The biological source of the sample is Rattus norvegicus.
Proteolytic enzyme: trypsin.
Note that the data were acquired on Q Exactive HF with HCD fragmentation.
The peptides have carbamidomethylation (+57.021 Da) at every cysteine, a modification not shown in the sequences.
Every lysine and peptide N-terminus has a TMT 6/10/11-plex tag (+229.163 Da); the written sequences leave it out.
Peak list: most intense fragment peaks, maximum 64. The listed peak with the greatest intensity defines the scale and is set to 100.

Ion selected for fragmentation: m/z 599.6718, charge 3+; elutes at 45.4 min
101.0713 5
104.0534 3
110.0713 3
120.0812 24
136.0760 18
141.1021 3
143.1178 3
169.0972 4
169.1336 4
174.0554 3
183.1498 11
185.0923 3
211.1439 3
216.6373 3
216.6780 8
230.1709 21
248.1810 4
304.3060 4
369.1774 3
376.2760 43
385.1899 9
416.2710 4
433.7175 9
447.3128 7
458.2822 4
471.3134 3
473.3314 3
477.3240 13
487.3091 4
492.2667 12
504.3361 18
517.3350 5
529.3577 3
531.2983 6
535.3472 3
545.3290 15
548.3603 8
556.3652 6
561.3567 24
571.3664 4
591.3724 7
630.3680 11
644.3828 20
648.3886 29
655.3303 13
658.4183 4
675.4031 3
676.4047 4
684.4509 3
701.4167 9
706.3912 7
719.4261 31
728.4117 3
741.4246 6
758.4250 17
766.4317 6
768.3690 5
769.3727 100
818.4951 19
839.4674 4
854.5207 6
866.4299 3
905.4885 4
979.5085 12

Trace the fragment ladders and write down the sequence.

Neutral mass 1795.994 Da (precursor m/z 599.6718, 3+).

For the y series, read from the C-terminus and start from water plus a proton (19.018):
y1 376.2760: +357.2582 = K(+229.16)
y2 504.3361: +128.0601 = Q
y3 561.3567: +57.0206 = G
y4 648.3886: +87.0319 = S
y5 719.4261: +71.0375 = A
y6 818.4951: +99.0690 = V
From the last y ion to the whole peptide (MH+): 978.51 = a gap of unknown composition

b series, N-terminal residue first, counted from a proton (1.007):
b2 492.2667: +491.2594 = a gap that fits D + F, or M + M, after taking off the terminal +229.16 (order open)
b3 655.3303: +163.0636 = Y
b4 769.3727: +114.0424 = N
b5 866.4299: +97.0572 = P
b6 979.5085: +113.0786 = L/I

Together the steps give [491.2594]YNPLVASGQK, with each open stretch written as its mass. Each L may be isoleucine.

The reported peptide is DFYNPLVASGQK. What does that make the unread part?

- (+229.16)-DF: calculated 491.258, observed 491.2594
Whole peptide: calculated 1795.987 Da, measured 1795.994.

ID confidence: 0.99
Peak identities: imm Q (101.07); imm F (120.08); imm Y (136.08); internal PL-CO (183.15); internal PL (211.14); cleaved tag (230.17); y1 (376.28); y2-NH3 (487.31); b2 (492.27); y2 (504.34); y3 (561.36); y4 (648.39); b3 (655.33); y5-H2O (701.42); y5 (719.43); b4 (769.37); y6 (818.50); b5 (866.43); b6 (979.51)
Likely co-fragmented peptide: SVIDPIPAPVGDSNVDSGAK/4 at m/z 599.83, with b2 (416.27); y2 (447.31); b3 (529.36); b4 (644.38); y5 (706.39); b6 (854.52)